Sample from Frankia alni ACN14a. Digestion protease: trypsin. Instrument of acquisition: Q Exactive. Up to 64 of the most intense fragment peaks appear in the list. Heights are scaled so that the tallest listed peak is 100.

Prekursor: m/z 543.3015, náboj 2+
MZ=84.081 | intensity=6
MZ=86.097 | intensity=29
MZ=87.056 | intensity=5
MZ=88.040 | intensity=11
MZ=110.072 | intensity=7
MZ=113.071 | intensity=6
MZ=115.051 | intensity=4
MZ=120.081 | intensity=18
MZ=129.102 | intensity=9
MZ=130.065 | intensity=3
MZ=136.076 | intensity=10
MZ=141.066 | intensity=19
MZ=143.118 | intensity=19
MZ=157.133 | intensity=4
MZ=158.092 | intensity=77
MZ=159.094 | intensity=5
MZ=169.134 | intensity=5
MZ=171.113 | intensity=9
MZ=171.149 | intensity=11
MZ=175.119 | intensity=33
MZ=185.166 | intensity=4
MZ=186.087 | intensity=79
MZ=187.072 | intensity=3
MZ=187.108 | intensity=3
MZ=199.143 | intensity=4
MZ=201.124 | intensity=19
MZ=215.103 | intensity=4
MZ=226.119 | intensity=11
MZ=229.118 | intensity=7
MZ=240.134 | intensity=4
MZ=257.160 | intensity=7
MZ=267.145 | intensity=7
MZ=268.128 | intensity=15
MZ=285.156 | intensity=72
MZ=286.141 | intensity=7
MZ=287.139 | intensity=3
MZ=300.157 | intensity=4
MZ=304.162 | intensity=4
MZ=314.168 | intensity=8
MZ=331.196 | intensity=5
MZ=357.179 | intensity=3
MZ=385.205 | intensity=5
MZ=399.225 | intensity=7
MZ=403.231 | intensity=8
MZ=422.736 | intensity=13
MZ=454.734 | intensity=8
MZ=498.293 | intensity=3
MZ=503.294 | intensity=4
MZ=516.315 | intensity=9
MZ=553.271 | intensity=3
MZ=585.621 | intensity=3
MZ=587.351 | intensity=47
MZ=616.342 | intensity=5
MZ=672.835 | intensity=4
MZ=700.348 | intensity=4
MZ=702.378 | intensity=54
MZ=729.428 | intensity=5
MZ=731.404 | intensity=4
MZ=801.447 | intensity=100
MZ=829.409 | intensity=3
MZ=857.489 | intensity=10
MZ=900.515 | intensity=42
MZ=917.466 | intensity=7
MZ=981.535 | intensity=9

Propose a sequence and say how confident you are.
NAVVDALVER (confidence 99%)

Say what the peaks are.
m/z 175.119: y1
m/z 304.162: y2
m/z 403.231: y3
m/z 516.315: y4
m/z 587.351: y5
m/z 702.378: y6
m/z 801.447: y7
m/z 900.515: y8
m/z 186.087: b2
m/z 285.156: b3
m/z 267.145: b3-H2O
m/z 268.128: b3-NH3
m/z 87.056: a1
m/z 158.092: a2
m/z 257.160: a3
m/z 143.118: AV-CO internal
m/z 171.113: AV internal
m/z 171.149: VV-CO internal
m/z 187.072: DA internal
m/z 187.108: VD-CO internal
m/z 199.143: VV internal
m/z 201.124: VE-CO internal
m/z 215.103: VD internal
m/z 229.118: VE internal
m/z 286.141: VDA internal
m/z 300.157: DAL internal
m/z 399.225: VDAL internal
m/z 86.097: imm L/I
m/z 88.040: imm D
m/z 159.094: a2+i

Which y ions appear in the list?
y1, y2, y3, y4, y5, y6, y7 and y8.